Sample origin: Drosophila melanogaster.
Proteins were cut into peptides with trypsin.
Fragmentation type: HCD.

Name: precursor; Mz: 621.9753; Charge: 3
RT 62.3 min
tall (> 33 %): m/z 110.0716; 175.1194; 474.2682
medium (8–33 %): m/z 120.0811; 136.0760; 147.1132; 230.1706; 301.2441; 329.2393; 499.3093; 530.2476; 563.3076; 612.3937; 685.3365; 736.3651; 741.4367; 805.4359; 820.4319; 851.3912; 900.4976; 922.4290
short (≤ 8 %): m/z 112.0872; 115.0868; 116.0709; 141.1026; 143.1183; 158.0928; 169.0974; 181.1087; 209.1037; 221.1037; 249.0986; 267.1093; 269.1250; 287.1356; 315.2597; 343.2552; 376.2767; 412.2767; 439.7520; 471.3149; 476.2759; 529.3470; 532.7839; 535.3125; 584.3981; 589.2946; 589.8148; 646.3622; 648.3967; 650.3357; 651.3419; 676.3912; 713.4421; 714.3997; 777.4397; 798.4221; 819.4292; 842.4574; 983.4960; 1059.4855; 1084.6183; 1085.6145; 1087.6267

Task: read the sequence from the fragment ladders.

The neutral mass of the precursor (m/z 621.9753, 3+) is 1862.904 Da.

The y series is read from the C-terminus and starts from water plus a proton (19.018):
y1 175.1194: +156.1016 = R
y(n) 474.2682: +299.1488 = tentatively L/I + W, order unknown
y(n) 589.2946: +115.0264 = D
y(n) 736.3651: +147.0705 = F
y(n) 851.3912: +115.0261 = D
y(n) 922.4290: +71.0378 = A
y(n) 1059.4855: +137.0565 = H
Subtracting the last y ion from MH+: 804.43 = an open gap

b ladder, read from the N-terminal end, beginning with a proton (1.007):
b1 329.2393: +328.2320 = V with the terminal +229.16
b2 476.2759: +147.0366 = M(+15.99)
b3 563.3076: +87.0317 = S
b4 676.3912: +113.0836 = L/I
b5 805.4359: +129.0447 = E

So far the sequence reads [+229.1629]-VM[+15.9949]SLEHADFD<299.1488>R, with masses in place of the unread parts. I and L are not distinguished.

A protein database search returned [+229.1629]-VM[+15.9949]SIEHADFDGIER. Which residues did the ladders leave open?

299.1488 Da is GIE, whose residues add up to 299.148.
The whole peptide comes to 1862.904 Da, against 1862.904 measured.

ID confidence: firm, 99%
Peak assignments: 110.0716 is imm(H), 112.0872 is imm(R-NH3), 120.0811 is imm(F), 158.0928 is y(1)-NH3, 175.1194 is y(1), 181.1087 is int(HA-CO), 209.1037 is int(HA), 230.1706 is intact tag, 249.0986 is int(EH-H2O), 267.1093 is int(EH), 287.1356 is y(2)-NH3, 301.2441 is a(1), 329.2393 is b(1), 412.2767 is b(2)-CH4SO, 474.2682 is y(4), 476.2759 is b(2), 499.3093 is b(3)-CH4SO, 530.2476 is y(9)++, 535.3125 is a(3), 563.3076 is b(3), 589.2946 is y(5), 612.3937 is b(4)-CH4SO, 648.3967 is a(4), 676.3912 is b(4), 736.3651 is y(6), 741.4367 is b(5)-CH4SO, 777.4397 is a(5), 805.4359 is b(5), 851.3912 is y(7), 922.4290 is y(8), 1059.4855 is y(9)